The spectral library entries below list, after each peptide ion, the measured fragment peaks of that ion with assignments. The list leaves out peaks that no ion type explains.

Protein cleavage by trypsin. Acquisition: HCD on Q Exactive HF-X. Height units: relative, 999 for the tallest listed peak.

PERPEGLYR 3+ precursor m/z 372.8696
(102.06; 39) "Imm-E"
(136.08; 225) "Imm-Y"
(175.12; 210) "y1"
(199.11; 69) "a2"
(300.16; 46) "EGL internal"
(338.19; 97) "y2"
(366.87; 41) "precursor-H2O(3+)"
(367.70; 58) "y6(2+)"
(445.75; 233) "y7(2+)"
(501.27; 130) "y8-H2O(2+)"
(508.30; 113) "y4"
(510.27; 999) "y8(2+)"
(666.33; 40) "b6"
(734.39; 125) "y6"
Assignment confidence: 99%